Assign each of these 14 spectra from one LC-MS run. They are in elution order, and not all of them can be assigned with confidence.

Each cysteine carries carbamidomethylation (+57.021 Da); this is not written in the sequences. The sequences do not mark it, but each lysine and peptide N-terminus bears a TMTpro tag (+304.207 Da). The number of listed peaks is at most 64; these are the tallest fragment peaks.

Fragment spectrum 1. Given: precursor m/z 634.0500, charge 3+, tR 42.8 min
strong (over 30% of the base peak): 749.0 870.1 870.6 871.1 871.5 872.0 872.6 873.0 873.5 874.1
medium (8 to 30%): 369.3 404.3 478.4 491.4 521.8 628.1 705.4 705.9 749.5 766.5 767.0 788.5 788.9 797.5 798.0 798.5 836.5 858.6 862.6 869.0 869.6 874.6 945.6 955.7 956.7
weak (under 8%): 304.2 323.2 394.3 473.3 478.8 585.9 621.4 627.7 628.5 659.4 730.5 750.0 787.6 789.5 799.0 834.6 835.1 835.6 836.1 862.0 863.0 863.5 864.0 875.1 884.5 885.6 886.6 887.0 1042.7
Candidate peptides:
- VSPAAGASPGKPPR (confidence 99%)
Mods: only the fixed ones
Assigned peaks:
749.0	y13++
766.5	b11++
955.7	y6+
404.3	b1+
478.4	y6++
705.4	y12++
369.3	y3+
521.8	b9++ or y7++
491.4	b2+
956.7	y6+ M+1
628.1	precursor-H2O+++
945.6	b8+
858.6	y5+ or b7+
659.4	b4+
787.6	b6+
730.5	b5+
621.4	y10++
585.9	y9++

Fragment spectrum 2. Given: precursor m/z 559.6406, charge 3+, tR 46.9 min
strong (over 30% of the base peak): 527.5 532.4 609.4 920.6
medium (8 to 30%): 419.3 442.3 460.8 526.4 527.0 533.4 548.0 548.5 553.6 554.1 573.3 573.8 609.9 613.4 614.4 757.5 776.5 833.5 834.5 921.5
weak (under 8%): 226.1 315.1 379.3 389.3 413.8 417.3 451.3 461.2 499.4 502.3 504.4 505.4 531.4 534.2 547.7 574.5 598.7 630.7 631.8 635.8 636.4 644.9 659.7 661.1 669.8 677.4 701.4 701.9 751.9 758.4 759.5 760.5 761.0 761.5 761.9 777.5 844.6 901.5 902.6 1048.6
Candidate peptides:
- NLPQSGYSHLTR (confidence 99%)
Mods: only the fixed ones
Assigned peaks:
532.4	b2+
920.6	y8+
613.4	y5+
833.5	y7+
533.4	b2+ M+1
573.3	y10++
554.1	precursor-H2O+++
526.4	y4+
460.8	y8++
776.5	y6+
921.5	y8+ M+1
419.3	b1+
757.5	b4+
442.3	b6-H2O++
834.5	y7+ M+1
614.4	y5+ M+1
389.3	y3+
504.4	a2+
901.5	b6+
777.5	y6+ M+1
701.4	b10++
417.3	y7++
644.9	b9++
1048.6	y9+
451.3	b6++
751.9	b11++
844.6	b5+

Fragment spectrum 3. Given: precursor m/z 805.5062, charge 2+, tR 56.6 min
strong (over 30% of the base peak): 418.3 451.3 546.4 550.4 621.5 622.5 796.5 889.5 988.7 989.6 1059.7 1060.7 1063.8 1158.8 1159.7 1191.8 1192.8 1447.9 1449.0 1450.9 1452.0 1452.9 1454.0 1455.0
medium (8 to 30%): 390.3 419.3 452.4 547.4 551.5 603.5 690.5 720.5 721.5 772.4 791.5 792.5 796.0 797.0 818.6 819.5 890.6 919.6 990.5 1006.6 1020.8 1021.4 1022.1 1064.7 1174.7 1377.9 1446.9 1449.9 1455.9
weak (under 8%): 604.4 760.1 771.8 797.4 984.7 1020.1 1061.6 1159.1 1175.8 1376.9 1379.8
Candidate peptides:
- IQGSQAVAVK as its M+1 isotope (confidence 99%)
Mods: only the fixed ones
Assigned peaks:
621.5	y3+
451.3	y1+
1158.8	b9+
988.7	b7+
1059.7	b8+
550.4	y2+
1191.8	y9+
1192.8	y9+ M+1
889.5	b6+
622.5	y3+ M+1
546.4	b2+
418.3	b1+
1063.8	y8+
1060.7	b8+ M+1
720.5	y4+
890.6	b6+ M+1
818.6	b5+
796.0	precursor-H2O++
791.5	y5+
452.4	y1+ M+1
690.5	b4+
1174.7	y9-NH3+
792.5	y5+ M+1
390.3	a1+
603.5	b3+ or y3-H2O+
547.4	b2+ M+1
819.5	b5+ M+1
551.5	y2+ M+1
419.3	b1+ M+1
919.6	y6+
1006.6	y7+
1175.8	y9-NH3+ M+1

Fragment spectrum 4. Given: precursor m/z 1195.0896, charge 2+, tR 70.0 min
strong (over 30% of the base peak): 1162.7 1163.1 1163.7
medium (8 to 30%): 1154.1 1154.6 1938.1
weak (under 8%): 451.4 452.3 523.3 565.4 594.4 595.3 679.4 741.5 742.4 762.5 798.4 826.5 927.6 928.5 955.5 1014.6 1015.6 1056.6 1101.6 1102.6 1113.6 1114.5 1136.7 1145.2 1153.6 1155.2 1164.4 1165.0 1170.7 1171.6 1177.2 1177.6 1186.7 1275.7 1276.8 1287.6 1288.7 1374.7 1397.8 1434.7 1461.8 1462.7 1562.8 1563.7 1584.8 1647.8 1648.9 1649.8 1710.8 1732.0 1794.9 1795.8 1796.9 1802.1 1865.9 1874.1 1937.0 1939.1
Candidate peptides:
- FAAFGESSSSGTEM[Oxidation]NNK as its M+1 isotope (confidence 99%)
Mods: oxidation on M14
Assigned peaks:
1938.1	b16+
594.4	b3+
741.5	b4+
927.6	b6+
1461.8	y11+
1647.8	y13+
1562.8	b13+
1648.9	y13+ M+1
452.3	b1+
1113.6	y7+
1795.8	y14+ M+1
1101.6	b8+
1865.9	y15+
523.3	b2+
928.5	b6+ M+1
1794.9	y14+
565.4	y2+
1014.6	b7+
1374.7	y10+
1462.7	y11+ M+1
1102.6	b8+ M+1
1287.6	y9+
1939.1	b16+ M+1
1563.7	b13+ M+1
1171.6	b9-NH3+
679.4	y3+
1114.5	y7+ M+1
826.5	y4+
1275.7	b10+
1170.7	b9-H2O+
1937.0	y16+
742.4	b4+ M+1
451.4	y1+
1288.7	y9+ M+1
798.4	b5+
1056.6	y6+
595.3	b3+ M+1
1276.8	b10+ M+1
955.5	y5+
1015.6	b7+ M+1

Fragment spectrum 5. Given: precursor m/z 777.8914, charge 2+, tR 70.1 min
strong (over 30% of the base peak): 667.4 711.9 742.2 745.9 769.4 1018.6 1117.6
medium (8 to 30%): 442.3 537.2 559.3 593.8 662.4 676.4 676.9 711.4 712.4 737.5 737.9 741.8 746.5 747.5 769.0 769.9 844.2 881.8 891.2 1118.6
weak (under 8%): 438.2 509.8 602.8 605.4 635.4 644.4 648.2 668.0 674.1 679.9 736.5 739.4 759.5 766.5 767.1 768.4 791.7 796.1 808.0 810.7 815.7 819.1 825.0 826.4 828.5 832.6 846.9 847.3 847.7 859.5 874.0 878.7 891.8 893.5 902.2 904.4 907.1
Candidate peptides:
- HYGIGWVSM[Oxidation]AN (confidence 99%)
Mods: oxidation on M9
Assigned peaks:
711.9	b10++
1117.6	b7+
1018.6	b6+
676.4	b9++
1118.6	b7+ M+1
559.3	b7++
769.0	precursor-H2O++
537.2	y5+
662.4	b3+
442.3	b1+
832.6	b5+
893.5	y8+
438.2	y4+
605.4	b2+
644.4	b3-H2O+

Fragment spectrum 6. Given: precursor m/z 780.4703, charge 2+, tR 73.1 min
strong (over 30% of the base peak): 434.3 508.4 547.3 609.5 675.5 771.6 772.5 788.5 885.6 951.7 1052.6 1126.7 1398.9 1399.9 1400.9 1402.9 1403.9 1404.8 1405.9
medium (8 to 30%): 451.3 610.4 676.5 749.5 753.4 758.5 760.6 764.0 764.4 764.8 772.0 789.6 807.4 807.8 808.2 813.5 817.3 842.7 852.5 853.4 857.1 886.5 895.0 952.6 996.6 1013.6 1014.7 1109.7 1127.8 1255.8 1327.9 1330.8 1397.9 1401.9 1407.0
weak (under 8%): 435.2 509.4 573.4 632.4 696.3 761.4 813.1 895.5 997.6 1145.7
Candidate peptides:
- ELQLYTGK (confidence 99%)
Mods: only the fixed ones
Assigned peaks:
675.5	b3+
609.5	y3+
951.7	b5+
772.5	y4+
1126.7	y7+
885.6	y5+
788.5	b4+
434.3	b1+
508.4	y2+
771.6	precursor-H2O++
1052.6	b6+
547.3	b2+
1013.6	y6+
1127.8	y7+ M+1
451.3	y1+
676.5	b3+ M+1
996.6	y6-NH3+
952.6	b5+ M+1
886.5	y5+ M+1
1109.7	b7+ or y7-NH3+
610.4	y3+ M+1
1014.7	y6+ M+1
760.6	a4+
789.6	b4+ M+1
509.4	y2+ M+1
435.2	b1+ M+1
997.6	y6-NH3+ M+1

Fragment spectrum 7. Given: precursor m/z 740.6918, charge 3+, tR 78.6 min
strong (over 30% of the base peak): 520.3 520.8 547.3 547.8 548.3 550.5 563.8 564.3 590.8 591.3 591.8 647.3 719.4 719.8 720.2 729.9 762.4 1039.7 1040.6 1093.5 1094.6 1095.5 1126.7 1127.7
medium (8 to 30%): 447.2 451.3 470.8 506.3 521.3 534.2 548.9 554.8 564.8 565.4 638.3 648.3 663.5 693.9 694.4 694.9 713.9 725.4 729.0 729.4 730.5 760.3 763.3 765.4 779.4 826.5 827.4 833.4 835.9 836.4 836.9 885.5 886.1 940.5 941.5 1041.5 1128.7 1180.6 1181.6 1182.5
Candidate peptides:
- FLCTGGVSPYADPNTCR as its M+1 isotope (confidence 99%)
Mods: only the fixed ones
Assigned peaks:
563.8	b8++
547.3	y9++
1093.5	y9+
590.8	y10++
1039.7	b7+
1126.7	b8+
550.5	y4+
647.3	y5+
762.4	y6+
940.5	b6+
1180.6	y10+
833.4	y7+
763.3	y6+ M+1
729.4	b11++
648.3	y5+ M+1
554.8	b8-H2O++
693.9	b10++
826.5	b4+
725.4	b3+

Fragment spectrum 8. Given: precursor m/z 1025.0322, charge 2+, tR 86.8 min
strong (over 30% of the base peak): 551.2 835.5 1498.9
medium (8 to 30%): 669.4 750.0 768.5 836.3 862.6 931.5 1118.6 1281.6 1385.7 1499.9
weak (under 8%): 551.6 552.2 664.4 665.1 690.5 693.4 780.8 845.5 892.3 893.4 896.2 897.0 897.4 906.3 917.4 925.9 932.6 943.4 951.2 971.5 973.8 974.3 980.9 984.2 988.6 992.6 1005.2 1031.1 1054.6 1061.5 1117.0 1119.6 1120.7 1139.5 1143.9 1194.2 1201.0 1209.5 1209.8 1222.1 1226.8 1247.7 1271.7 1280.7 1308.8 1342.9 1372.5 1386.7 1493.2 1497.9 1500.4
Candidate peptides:
- QHVVYGPWNLPQSGY (confidence 99%)
Mods: only the fixed ones
Assigned peaks:
1498.9	b10+
551.2	y5+
931.5	b5+
1499.9	b10+ M+1
750.0	b10++
1118.6	y10+
768.5	b4+
1385.7	b9+
1281.6	y11+
862.6	b12++
669.4	b3+
1271.7	b8+
988.6	b6+
971.5	b6-NH3+
664.4	y6+
932.6	b5+ M+1
1119.6	y10+ M+1
1061.5	y9+
1386.7	b9+ M+1

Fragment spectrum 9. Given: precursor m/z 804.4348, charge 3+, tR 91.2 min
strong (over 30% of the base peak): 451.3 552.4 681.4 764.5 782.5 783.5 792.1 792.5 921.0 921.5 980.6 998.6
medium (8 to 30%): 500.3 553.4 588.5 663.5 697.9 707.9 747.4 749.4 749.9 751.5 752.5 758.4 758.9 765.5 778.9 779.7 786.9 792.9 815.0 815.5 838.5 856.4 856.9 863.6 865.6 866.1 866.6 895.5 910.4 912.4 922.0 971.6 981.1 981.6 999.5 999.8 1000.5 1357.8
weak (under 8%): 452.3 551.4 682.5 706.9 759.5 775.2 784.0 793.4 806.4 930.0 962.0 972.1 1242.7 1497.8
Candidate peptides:
- IAVYSCPFDGTITETK as its M+1 isotope (confidence 99%)
Mods: only the fixed ones
Assigned peaks:
782.5	y4+
552.4	y2+
998.6	b6+
451.3	y1+
980.6	b15++ or b6-H2O+
921.0	b14-H2O++
783.5	y4+ M+1
681.4	y3+
588.5	b3+
758.4	b11++
865.6	b13++
749.4	b11-H2O++
553.4	y2+ M+1
815.0	b12++
751.5	b4+
999.5	b6+ M+1
838.5	b5+
663.5	y3-H2O+
971.6	b15-H2O++
912.4	y13++
786.9	y11++
895.5	y5+
707.9	b10++
752.5	b4+ M+1
1357.8	b9+
706.9	y10++
682.5	y3+ M+1
1242.7	b8+
930.0	b14++
1497.8	b11-H2O+
452.3	y1+ M+1

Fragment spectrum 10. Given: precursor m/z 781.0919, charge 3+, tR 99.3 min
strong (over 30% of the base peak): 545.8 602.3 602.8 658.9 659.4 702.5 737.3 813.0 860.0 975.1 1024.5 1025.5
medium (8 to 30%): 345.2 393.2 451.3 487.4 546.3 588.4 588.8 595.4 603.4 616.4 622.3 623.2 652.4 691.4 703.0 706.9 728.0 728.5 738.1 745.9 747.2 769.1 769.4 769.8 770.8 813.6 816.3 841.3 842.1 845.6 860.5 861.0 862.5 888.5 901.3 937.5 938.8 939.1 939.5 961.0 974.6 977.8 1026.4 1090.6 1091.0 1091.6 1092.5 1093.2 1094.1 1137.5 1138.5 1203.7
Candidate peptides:
- RIDLSSNLISSIDNDAFR as its M+1 isotope (confidence 99%)
Mods: only the fixed ones
Assigned peaks:
602.3	b8++
1024.5	y9+
658.9	b9++
737.3	y6+
1025.5	y9+ M+1
702.5	b10++
545.8	b7++
860.0	b13++
622.3	y5+
937.5	y8+
974.6	b15++
1137.5	y10+
1090.6	b7+
769.8	y14++
738.1	y6+ M+1
345.2	b3++
623.2	y5+ M+1
393.2	y3+
1138.5	y10+ M+1
1203.7	b8+
745.9	b11++

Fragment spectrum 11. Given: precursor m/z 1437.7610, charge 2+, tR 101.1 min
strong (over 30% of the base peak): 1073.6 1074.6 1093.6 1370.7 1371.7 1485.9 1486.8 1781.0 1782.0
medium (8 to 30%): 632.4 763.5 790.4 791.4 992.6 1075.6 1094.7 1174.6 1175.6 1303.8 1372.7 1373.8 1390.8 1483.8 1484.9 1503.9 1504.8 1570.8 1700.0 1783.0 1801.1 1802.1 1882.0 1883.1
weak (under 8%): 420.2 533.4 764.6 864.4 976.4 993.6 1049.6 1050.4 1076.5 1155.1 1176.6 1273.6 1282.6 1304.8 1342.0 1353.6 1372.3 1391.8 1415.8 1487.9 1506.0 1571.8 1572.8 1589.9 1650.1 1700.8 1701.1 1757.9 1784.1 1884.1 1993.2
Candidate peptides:
- DIVMTQTPLSLPVTPGEPASISCR as its M+1 isotope (confidence 99%)
Mods: only the fixed ones
Assigned peaks:
1370.7	y13+
1371.7	y13+ M+1
1073.6	y10+
1485.9	b11-H2O+
1093.6	b7+
1781.0	y17+
1782.0	y17+ M+1
1486.8	b11-H2O+ M+1
1074.6	y10+ M+1
1503.9	b11+
1504.8	b11+ M+1
1801.1	b14+
790.4	y7+
1174.6	y11+
1802.1	b14+ M+1
1094.7	b7+ M+1
1390.8	b10+
1175.6	y11+ M+1
1883.1	y18+ M+1
1303.8	b9+
632.4	b3+
1700.0	b13+
1570.8	y15+
1483.8	y14+
791.4	y7+ M+1
763.5	b4+
992.6	b6+
1882.0	y18+
864.4	b5+
1391.8	b10+ M+1
1571.8	y15+ M+1
533.4	b2+
993.6	b6+ M+1
1304.8	b9+ M+1
976.4	y9+
764.6	b4+ M+1
420.2	b1+
1273.6	y12+

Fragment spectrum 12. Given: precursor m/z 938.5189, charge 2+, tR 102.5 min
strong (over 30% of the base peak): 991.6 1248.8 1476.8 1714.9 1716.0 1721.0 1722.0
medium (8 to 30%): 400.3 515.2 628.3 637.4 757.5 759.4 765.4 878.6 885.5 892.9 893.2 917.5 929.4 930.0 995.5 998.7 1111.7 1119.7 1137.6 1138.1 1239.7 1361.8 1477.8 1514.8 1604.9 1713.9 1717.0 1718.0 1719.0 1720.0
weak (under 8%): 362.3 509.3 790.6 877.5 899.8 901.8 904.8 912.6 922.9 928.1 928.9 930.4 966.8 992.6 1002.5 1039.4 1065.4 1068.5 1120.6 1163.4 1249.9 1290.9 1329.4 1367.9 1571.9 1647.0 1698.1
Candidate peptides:
- GFQQLLQELN[Deamidated]QPR (confidence 99%)
Mods: deamidation on N10
Assigned peaks:
1476.8	b10+
1248.8	b8+
991.6	b6+
1604.9	b11+
628.3	y5+
878.6	b5+
885.5	y7+
400.3	y3+
1239.7	y10+
1477.8	b10+ M+1
1111.7	y9+
929.4	precursor-H2O++
1119.7	b7+
637.4	b3+
998.7	y8+
757.5	y6+
765.4	b4+
1361.8	b9+
1514.8	y12+
515.2	y4+
1367.9	y11+
509.3	b2+
362.3	b1+
992.6	b6+ M+1
1249.9	b8+ M+1
1120.6	b7+ M+1

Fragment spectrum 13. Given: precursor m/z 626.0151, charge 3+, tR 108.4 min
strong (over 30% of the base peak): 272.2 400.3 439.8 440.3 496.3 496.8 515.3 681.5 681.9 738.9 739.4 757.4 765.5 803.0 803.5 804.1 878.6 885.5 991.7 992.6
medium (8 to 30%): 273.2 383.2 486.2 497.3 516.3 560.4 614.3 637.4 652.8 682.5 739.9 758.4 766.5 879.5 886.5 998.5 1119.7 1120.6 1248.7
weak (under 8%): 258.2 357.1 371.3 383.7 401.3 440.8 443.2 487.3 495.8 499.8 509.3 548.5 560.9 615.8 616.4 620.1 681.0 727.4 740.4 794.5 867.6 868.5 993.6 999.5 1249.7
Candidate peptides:
- GFQQLLQELN[Deamidated]QPR (confidence 90%)
- GFQQLLQELNQ[Deamidated]PR (confidence 5%)
Mods: deamidation on N10
Assigned peaks, taking the likeliest candidate:
681.5	b9++
496.3	b6++
991.7	b6+
272.2	y2+
803.0	b11++
515.3	y4+
738.9	b10++
878.6	b5+
885.5	y7+
400.3	y3+
765.5	b4+
757.4	y6+
992.6	b6+ M+1
886.5	y7+ M+1
383.2	y3-NH3+ or b4++
1119.7	b7+
879.5	b5+ M+1
758.4	y6+ M+1
516.3	y4+ M+1
560.4	b7++
1120.6	b7+ M+1
998.5	y8+
766.5	b4+ M+1
637.4	b3+
1248.7	b8+
401.3	y3+ M+1
999.5	y8+ M+1
868.5	y7-NH3+
499.8	y8++
443.2	y7++
867.6	y7-H2O+
258.2	y4++
509.3	b2+
615.8	b8-H2O++
1249.7	b8+ M+1

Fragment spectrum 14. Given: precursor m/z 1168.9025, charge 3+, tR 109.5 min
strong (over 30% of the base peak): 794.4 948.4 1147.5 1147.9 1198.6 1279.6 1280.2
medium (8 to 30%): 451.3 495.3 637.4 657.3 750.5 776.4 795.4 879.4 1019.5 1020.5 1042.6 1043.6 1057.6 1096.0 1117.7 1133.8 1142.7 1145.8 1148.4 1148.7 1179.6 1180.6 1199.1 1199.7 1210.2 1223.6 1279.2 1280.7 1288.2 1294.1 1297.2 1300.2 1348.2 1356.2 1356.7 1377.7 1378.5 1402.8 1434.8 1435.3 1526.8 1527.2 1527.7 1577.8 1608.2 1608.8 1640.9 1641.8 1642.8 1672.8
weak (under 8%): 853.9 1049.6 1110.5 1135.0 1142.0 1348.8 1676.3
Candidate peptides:
- ESSWPQGFGQLTQLGM[Oxidation]EQHYELGEYIR as its M+1 isotope (confidence 55%)
- ESSWPQGFGQLTQLGM[Oxidation]EQ[Deamidated]HYELGEYIR (confidence 15%)
- ESSWPQGFGQLTQ[Deamidated]LGM[Oxidation]EQHYELGEYIR (confidence 10%)
- ESSWPQGFGQ[Deamidated]LTQLGM[Oxidation]EQHYELGEYIR (confidence 5%)
Assigned peaks, taking the likeliest candidate:
794.4	b4+
1042.6	y8+
750.5	y6+
637.4	y5+
1223.6	b8+
1640.9	y13+
776.4	b4-H2O+
795.4	b4+ M+1
451.3	y3+
1179.6	y9+
1608.8	b25++
879.4	y7+
1641.8	y13+ M+1
1019.5	b6+
1377.7	b21++

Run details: The sample derives from Macaca mulatta. Experimental condition: run type: fraction series; material: seminal fluid; mixed conditions: pre-THC, moderate THC, heavy THC and post-discontinuation samples plus pooled reference. The sample was digested using trypsin. Acquisition instrument: Orbitrap Fusion. Fragments were measured at unit resolution, so match them within 0.5 m/z.